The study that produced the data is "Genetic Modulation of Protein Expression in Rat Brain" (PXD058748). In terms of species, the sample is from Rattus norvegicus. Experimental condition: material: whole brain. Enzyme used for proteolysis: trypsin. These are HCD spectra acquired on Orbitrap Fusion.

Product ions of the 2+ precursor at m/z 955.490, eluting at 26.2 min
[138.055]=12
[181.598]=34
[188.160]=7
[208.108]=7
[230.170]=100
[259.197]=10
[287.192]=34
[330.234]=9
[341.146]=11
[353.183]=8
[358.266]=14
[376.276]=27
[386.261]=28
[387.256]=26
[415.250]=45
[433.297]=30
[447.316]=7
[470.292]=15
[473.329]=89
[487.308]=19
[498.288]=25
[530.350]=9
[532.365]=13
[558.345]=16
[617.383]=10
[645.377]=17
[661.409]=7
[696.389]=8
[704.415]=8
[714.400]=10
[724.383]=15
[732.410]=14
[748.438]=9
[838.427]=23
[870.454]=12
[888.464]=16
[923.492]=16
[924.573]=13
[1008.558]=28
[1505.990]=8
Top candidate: (tmt)-GQM(ox)PENPYSEVGK(tmt) (prob. 99%)
Measured neutral mass: 1908.965 Da
Residues the ladder does not order: M3-N6, P7-Y8
Annotated peaks: 230.170 (tag ion) | 259.197 (a1) | 287.192 (b1) | 341.146 (internal PEN) | 358.266 (y1-H2O) | 376.276 (y1) | 387.256 (a2) | 415.250 (b2) | 433.297 (y2) | 498.288 (b3-CH4SO) | 532.365 (y3) | 661.409 (y4) | 724.383 (b5-CH4SO) | 748.438 (y5) | 838.427 (b6-CH4SO) | 923.492 (precursor-CH4SO++) | 1008.558 (y7)